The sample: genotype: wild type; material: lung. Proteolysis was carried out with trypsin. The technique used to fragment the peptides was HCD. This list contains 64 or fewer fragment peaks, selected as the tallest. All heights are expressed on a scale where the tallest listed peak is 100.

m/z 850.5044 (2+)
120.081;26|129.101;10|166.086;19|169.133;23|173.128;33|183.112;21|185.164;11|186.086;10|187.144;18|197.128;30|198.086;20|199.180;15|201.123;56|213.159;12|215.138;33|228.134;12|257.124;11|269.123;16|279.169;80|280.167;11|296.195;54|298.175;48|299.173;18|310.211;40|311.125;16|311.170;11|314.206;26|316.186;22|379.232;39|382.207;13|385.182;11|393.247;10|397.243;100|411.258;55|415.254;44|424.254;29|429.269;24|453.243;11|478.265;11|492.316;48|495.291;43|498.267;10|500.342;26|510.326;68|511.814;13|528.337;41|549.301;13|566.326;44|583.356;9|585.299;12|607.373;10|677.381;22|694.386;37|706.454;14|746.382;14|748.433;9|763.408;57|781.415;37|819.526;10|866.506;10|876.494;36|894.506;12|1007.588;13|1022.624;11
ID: VTLTLPVLNAAQSIIF
Match probability: 90%
PTMs: none; Elemental formula: C80H134N18O22; Cleavages seen: 7 of 15; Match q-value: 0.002; Observed mass: 1698.994 Da; Residues whose order the peaks leave open: V1-T2, P6-A10, A11-I14
Explained peaks: Imm-F 120.081; y1 166.086; a2 173.128; b2-H2O 183.112; b2 201.123; internal-NAA 257.124; y2 279.169; b3-H2O 296.195; internal-TLT-H2O 298.175; internal-LNA 299.173; internal-LPV 310.211; b3 314.206; internal-TLT 316.186; internal-NAAQ 385.182; b4-H2O 397.243; internal-TLPV 411.258; b4 415.254; internal-PVLN 424.254; internal-TLTL 429.269; internal-PVLNA 495.291; a5 500.342; b5-H2O 510.326; b5 528.337; internal-PVLNAA 566.326; b6-H2O 607.373; b7-H2O 706.454; b8-H2O 819.526; b10 1022.624